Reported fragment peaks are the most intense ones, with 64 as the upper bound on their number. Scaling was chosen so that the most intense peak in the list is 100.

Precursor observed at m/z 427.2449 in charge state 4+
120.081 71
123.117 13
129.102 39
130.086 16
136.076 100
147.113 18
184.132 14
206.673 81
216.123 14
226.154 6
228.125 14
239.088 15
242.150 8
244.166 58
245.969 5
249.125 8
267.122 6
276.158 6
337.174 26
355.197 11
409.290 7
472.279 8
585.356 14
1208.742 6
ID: KKLEM[Oxidation]LQAYLVEPK
Estimated confidence: good
Modified residues: oxidation on M5
Elemental formula: C78H132N18O22S
Theoretical neutral mass: 1704.9484 Da
Precursor error: +1.2 ppm
Intensity explained: 54%
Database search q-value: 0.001
Precursor neutral mass: 1704.950 Da
Explained peaks: 147.113: y1 | 244.166: y2 | 472.279: y4 | 585.356: y5 | 129.102: b2 2+ | 216.123: b5 3+ | 130.086: y1-NH3 | 226.154: y2-H2O | 355.197: y3-H2O | 228.125: y4-NH3 2+ | 242.150: internal LQ | 136.076: Y immonium

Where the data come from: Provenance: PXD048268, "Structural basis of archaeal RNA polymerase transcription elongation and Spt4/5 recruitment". The biological source of the sample is Pyrococcus furiosus. The sample: material: His-tag affinity eluate from cell lysate; genotype: His-tagged rpoD (RNA polymerase subunit D); treatment: pulldown bait: His-tagged RNA polymerase; time: 12 hours growth; medium: half-strength SME with yeast extract, peptone, pyruvate; setting: 95 °C, anaerobic. The digest was prepared with trypsin. Which instrument? Q Exactive HF.